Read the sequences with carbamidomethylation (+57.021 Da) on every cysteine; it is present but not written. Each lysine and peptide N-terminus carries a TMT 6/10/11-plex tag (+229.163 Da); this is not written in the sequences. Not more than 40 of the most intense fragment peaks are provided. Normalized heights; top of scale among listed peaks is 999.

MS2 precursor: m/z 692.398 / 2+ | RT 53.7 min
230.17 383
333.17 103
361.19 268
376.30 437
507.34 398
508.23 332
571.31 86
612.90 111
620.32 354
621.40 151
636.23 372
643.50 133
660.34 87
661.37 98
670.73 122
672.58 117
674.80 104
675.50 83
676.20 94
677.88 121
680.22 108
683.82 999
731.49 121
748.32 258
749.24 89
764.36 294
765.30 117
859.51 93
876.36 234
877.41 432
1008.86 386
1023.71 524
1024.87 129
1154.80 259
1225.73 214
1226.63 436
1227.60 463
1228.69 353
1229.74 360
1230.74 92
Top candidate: MFQQLMK
P(correct): 0.99
PTMs: only the fixed ones
Intensity explained: 54%
Protein: Eukaryotic translation initiation factor 4 gamma 1 (EIF4G1, Q04637)
Location: 775-781
Neutral mass: 1382.781 Da
Termini: one end was not made by the enzyme
Order taken from the database: none
Identified fragments: parent-H2O++ (683.82); y6 (1023.71); y1 (376.30); b5 (877.41); y2 (507.34); b3 (636.23); y3 (620.32); b4 (764.36); b1 (361.19); y4 (748.32); y5 (876.36); y3 13C (621.40); y6 13C (1024.87); y4-NH3 (731.49); b4 13C (765.30); a1 (333.17); b5-H2O or y5-NH3 (859.51); y4 13C (749.24)

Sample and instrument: Material from Homo sapiens was analysed. Recorded for this sample: material: cells (streptavidin-enriched proximity-labeled proteins); genotype: doxycycline-inducible AT1R-APEX overexpression; extract: biotin-streptavidin enrichment; method: TMT multiplexed labeling, Orbitrap. Digestion enzyme: trypsin. MS/MS fragmentation: CID. Fragment tolerance: 0.5 m/z.